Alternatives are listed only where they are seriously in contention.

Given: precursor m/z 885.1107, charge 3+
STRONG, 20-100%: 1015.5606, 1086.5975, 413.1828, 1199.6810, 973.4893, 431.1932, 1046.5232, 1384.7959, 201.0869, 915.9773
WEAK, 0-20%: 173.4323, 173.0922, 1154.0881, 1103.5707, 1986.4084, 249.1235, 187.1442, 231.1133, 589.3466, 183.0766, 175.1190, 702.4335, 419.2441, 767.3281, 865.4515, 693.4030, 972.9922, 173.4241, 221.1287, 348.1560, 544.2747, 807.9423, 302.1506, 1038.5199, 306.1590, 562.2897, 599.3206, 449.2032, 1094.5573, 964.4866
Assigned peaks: 175.1190 = y_1, 306.1590 = y_2, 419.2441 = y_3, 589.3466 = y_5, 702.4335 = y_6, 1015.5606 = y_9, 1086.5975 = y_10, 1199.6810 = y_11, 1384.7959 = y_13, 972.9922 = y_18^2, 1046.5232 = y_19^2, 201.0869 = b_2, 348.1560 = b_3, 449.2032 = b_4, 562.2897 = b_5, 1094.5573 = y_20-17^2, 183.0766 = b_2-18, 431.1932 = b_4-18, 544.2747 = b_5-18, 173.0922 = a_2, 221.1287 = internal-FT-28, 231.1133 = internal-FT-18, 249.1235 = internal-FT
Putative peptide: EAFTLFDTDNDGKIAPSELGILMR (0.99)
PTMs: none; Theoretical neutral mass: 2652.3105 Da; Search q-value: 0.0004; Protein: EF-hand domain-containing protein (BVRB_3g055710, A0A0J8CV90); Residues: 15-38; Taxon: Beta vulgaris; Observed mass: 2652.310 Da; Residues whose order the peaks leave open: E1-A2, D7-D11, G12-K13, P16-E18, G20-I21

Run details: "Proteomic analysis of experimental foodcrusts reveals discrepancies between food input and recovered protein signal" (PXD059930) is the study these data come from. Salmon, beef fat and beetroot were mixed in 20% steps (21 mixtures), cooked repeatedly in ceramic vessels and the charred foodcrust was sampled after the 1st, 5th and 9th cooking and after 52 days of burial. Proteomics tested how well the recovered proteins reflect the food input. This deposit holds a few food reference runs and a foodcrust run. enzyme=trypsin. Spectra were acquired by HCD fragmentation; the instrument was Orbitrap Fusion.